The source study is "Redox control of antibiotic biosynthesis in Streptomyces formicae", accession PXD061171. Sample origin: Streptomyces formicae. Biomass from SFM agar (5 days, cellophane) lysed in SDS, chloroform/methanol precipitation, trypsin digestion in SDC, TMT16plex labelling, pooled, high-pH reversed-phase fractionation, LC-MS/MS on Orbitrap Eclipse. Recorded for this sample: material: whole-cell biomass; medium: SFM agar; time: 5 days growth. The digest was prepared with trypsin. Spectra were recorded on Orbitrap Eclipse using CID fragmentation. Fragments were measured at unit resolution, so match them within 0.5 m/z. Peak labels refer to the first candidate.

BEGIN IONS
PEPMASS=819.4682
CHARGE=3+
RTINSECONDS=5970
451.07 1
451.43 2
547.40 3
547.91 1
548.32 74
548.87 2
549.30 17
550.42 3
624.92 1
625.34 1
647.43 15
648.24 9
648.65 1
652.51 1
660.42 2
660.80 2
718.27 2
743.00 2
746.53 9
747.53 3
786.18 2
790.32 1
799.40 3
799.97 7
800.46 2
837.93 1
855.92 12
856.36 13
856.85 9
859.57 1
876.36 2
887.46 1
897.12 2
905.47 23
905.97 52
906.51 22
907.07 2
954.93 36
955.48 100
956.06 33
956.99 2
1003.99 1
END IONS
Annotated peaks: 548.32 y2 +PK[+304.2071]; 647.43 y3 +V; 746.53 y4 +V; 743.00 y10++; 799.40 b12++; 856.36 b13++ +L; 905.97 b14++ +V; 955.48 b15++ +V; 747.53 y4 isotope
Matches:
1. [+304.2071]-VLTADAPEFADYLVVPK[+304.2071]: 0.90
Modified residues: a TMTpro tag on the N-terminus and a TMTpro tag on K17
Calculated monoisotopic mass: 2455.3860 Da
Matched intensity: 56%
Cleavages seen: 5 of 16
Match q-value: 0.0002
Organism: Streptomyces formicae
Observed mass: 2455.383 Da
Order not shown by the fragments: V1-P7, E8-Y12, P16-K17